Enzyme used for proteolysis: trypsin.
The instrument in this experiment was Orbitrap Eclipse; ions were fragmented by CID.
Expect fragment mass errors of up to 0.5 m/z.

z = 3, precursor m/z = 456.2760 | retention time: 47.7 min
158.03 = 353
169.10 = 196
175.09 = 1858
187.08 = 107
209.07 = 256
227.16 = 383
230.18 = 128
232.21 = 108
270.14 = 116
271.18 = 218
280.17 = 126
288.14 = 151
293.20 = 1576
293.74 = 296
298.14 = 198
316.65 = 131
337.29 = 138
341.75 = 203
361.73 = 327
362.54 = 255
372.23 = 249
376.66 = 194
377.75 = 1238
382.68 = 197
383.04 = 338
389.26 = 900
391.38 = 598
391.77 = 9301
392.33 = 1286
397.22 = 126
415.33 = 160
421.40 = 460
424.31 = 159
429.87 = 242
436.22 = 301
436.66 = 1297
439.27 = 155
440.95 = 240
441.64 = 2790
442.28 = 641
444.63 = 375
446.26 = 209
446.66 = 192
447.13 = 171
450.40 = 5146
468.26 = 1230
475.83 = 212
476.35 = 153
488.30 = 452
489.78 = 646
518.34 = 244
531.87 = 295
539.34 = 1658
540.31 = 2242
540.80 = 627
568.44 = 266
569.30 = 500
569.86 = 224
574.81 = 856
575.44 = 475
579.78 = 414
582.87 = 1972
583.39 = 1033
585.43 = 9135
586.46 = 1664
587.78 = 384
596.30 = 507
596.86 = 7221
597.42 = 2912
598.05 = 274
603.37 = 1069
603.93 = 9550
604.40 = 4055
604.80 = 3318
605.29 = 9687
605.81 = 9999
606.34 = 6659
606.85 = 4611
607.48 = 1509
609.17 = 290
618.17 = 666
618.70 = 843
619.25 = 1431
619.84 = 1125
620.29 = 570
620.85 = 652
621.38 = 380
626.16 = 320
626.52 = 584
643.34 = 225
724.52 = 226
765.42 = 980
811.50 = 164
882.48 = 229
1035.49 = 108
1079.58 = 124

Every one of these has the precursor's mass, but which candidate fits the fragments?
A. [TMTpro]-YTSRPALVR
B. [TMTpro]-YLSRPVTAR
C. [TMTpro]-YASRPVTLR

Choose C, [TMTpro]-YASRPVTLR.

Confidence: firm, 99%
Assignments: b4^2+ = 391.77, y5 = 585.43, b8^2+ = 596.86, b7^2+ = 540.31, y1 = 175.09, y5 isotope = 586.46, b2 = 539.34, y5^2+ = 293.20, b1 = 468.26, b4-17 = 765.42, y3 = 389.26, b6^2+ = 489.78, b3 = 626.52, y4 = 488.30, y3-17 = 372.23